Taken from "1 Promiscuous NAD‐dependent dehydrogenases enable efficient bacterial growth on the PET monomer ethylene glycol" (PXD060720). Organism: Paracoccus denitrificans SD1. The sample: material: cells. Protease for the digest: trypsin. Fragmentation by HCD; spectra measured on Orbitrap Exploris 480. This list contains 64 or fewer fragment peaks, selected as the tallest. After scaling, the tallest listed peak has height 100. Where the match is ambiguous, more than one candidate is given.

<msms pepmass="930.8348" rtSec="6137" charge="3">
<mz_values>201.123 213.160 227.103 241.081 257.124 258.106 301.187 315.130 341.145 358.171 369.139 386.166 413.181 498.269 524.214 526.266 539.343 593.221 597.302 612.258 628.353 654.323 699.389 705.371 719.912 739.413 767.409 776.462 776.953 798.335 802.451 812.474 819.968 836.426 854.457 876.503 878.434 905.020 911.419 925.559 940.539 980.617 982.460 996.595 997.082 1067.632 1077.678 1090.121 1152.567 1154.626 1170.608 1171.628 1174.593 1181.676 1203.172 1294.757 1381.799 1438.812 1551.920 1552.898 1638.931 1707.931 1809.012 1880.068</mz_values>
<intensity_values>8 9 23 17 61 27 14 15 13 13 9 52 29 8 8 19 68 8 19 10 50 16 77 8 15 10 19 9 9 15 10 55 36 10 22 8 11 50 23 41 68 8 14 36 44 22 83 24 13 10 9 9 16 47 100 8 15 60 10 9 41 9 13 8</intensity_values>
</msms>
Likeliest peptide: AGQEPEWLAGISIGSINAALIAGNRPGK [very high]
Modifications: none
Calculated mass: 2789.4824 Da
Backbone bonds with an ion: 19 of 27
Protein: Patatin (Pden_0721, A1AZY9)
Residues: 36-63
Species: Paracoccus denitrificans
Order not shown by the fragments: A1-Q3, P5-E6, S12-I13, G23-R25, P26-K28
Assignments: 201.123 is internal-IS | 227.103 is internal-EP | 257.124 is b3 | 258.106 is internal-QE | 301.187 is y3 | 315.130 is internal-GQE | 358.171 is a4 | 369.139 is b4-NH3 | 386.166 is b4 | 413.181 is internal-PEW | 526.266 is internal-PEWL | 597.302 is internal-PEWLA | 612.258 is b6 | 628.353 is y6 | 654.323 is internal-PEWLAG | 699.389 is y7 | 719.912 is y15^2 | 798.335 is b7 | 812.474 is y8 | 819.968 is y17^2 | 876.503 is y18^2 | 905.020 is y19^2 | 911.419 is b8 | 925.559 is y9 | 940.539 is y20^2 | 982.460 is b9 | 996.595 is y10 | 997.082 is y21^2 | 1067.632 is y11 | 1090.121 is y22^2 | 1152.567 is b11 | 1181.676 is y12 | 1203.172 is y24^2 | 1294.757 is y13 | 1381.799 is y14 | 1438.812 is y15 | 1638.931 is y17 | 1880.068 is y20